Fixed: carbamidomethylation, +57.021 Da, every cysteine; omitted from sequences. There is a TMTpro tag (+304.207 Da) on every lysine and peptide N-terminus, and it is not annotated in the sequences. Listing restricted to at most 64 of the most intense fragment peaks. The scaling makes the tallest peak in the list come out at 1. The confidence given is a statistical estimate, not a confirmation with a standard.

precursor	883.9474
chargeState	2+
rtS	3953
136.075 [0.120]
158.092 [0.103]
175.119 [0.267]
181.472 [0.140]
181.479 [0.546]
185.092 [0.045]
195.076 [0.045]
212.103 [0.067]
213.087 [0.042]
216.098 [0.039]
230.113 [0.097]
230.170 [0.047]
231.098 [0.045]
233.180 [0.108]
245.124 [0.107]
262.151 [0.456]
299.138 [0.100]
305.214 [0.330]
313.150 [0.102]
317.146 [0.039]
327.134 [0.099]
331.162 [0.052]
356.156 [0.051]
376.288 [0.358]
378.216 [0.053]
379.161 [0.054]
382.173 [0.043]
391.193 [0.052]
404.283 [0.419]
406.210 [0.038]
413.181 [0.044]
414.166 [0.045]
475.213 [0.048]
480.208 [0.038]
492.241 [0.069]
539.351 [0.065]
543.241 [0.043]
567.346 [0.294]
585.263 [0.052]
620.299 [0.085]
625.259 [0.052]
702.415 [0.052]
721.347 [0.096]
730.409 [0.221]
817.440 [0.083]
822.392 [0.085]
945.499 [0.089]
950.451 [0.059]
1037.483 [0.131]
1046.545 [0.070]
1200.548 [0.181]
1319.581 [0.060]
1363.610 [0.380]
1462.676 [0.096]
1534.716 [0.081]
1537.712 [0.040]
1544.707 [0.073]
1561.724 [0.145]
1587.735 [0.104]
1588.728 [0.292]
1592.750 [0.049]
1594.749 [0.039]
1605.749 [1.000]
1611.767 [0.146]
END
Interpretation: VYYSQTTQTESR (prob. 99%)
PTMs: only the fixed ones
Elemental formula: C70[13C]7H120N18[15N]2O27
Calculated mass: 1765.8807 Da
Precursor mass error: -0.3 ppm
Explained intensity: 59%
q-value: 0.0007
Neutral mass: 1765.880 Da
Residues the ladder does not order: none
Fragment assignments: y1+ at 175.119, y2+ at 262.151, y3+ at 391.193, y4+ at 492.241, y5+ at 620.299, y6+ at 721.347, y7+ at 822.392, y8+ at 950.451, y9+ at 1037.483, y10+ at 1200.548, y11+ at 1363.610, b1+ at 404.283, b2+ at 567.346, b3+ at 730.409, b4+ at 817.440, b5+ at 945.499, b6+ at 1046.545, y1-NH3+ at 158.092, y2-NH3+ at 245.124, y4-NH3+ at 475.213, a1+ at 376.288, a2+ at 539.351, a3+ at 702.415, QT-H2O internal at 212.103, TE-H2O internal at 213.087, SQ internal at 216.098, QT internal at 230.113, TE internal at 231.098, YY-CO internal at 299.138, QTT-H2O internal at 313.150, SQT internal at 317.146, YY internal at 327.134, QTT internal at 331.162, YSQ internal at 379.161, YYS internal at 414.166, YSQT internal at 480.208, imm. Y at 136.075, cleaved tag at 305.214

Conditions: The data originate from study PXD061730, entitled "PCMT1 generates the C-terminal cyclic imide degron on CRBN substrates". Species listed for the study: Homo sapiens and Mus musculus. The sample: run type: fraction series; material: hippocampus; tmt channels: wild type and Crbn knockout mice (4 each); fraction: 4. Proteins were proteolysed with trypsin. MS/MS on Orbitrap Eclipse, fragmentation by HCD.